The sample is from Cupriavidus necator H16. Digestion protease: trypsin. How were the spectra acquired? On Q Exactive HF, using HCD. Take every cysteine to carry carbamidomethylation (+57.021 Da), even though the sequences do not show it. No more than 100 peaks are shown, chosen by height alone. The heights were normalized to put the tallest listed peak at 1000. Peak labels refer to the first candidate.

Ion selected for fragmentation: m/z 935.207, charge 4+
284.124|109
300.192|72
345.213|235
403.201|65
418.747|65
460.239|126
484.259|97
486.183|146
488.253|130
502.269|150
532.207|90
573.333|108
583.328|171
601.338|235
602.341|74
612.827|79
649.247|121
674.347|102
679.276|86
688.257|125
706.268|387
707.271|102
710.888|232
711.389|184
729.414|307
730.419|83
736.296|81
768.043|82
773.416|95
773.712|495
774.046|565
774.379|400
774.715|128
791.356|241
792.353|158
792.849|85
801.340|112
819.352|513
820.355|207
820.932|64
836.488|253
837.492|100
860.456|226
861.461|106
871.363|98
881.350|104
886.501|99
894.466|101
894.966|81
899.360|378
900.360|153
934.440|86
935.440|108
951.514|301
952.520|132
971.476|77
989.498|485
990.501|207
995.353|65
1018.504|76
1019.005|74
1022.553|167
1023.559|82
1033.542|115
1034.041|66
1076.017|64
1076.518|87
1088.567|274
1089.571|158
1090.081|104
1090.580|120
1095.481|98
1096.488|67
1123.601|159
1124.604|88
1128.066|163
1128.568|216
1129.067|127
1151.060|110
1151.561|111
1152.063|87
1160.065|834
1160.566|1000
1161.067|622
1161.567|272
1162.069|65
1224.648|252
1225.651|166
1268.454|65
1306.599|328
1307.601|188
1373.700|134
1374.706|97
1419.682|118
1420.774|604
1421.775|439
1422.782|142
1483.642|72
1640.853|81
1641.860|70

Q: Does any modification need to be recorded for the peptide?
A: Yes, the peptide is modified: deamidation on N9, oxidation on M19 and deamidation on N28.

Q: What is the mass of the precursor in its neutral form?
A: 3736.799 Da, found by subtracting 1.00728 from the m/z and multiplying the difference by 4.

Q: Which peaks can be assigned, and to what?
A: 1160.566 y21^2 isotope; 1160.065 y21^2; 1161.067 y21^2 2nd isotope; 1420.774 y13; 774.046 y21^3 isotope; 773.712 y21^3; 1421.775 y13 isotope; 774.379 y21^3 2nd isotope; 1306.599 b13; 951.514 y8; 1161.567 y21^2 3rd isotope; 836.488 y7; 1224.648 y11; 601.338 b6; 710.888 y13^2; 1128.568 y21-CH4SO^2 isotope; 1307.601 b13 isotope; 711.389 y13^2 isotope; 583.328 b6-H2O; 1022.553 y9; 1225.651 y11 isotope; 1128.066 y21-CH4SO^2; 1123.601 y10; 486.183 internal PSN[Deamidated]GE; 1422.782 y13 2nd isotope; 952.520 y8 isotope; 488.253 b5; 774.715 y21^3 3rd isotope; 1129.067 y21-CH4SO^2 2nd isotope; 649.247 internal PSN[Deamidated]GEY; 1419.682 b14; 1151.561 y21-H2O^2 isotope; 1151.060 y21-H2O^2; 284.124 internal PAD; 894.466 y16^2; 837.492 y7 isotope; 532.207 internal PADTM[Oxidation]; 1124.604 y10 isotope; 1076.518 y19^2 isotope; 1152.063 y21-H2O^2 2nd isotope; 679.276 internal PADTM[Oxidation]F; 1023.559 y9 isotope; 1640.853 y15; 894.966 y16^2 isotope; 612.827 y11^2; 1018.504 y18^2; 1019.005 y18^2 isotope; 602.341 b6 isotope; 300.192 b3; 1641.860 y15 isotope; 403.201 internal TMGI; 418.747 y7^2; 820.932 y15^2; 1076.017 y19^2

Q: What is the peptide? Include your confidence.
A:
  VVTMGIPSN[Deamidated]GEYGIPADTM[Oxidation]FGYPVTTAN[Deamidated]GKYEIVK [0.90]

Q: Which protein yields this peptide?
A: Malate dehydrogenase (mdh, Q0K8F5), residues 262 to 296.

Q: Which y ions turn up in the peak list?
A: y7, y8, y9, y10, y11, y13, y15, y16, y18, y19 and y21.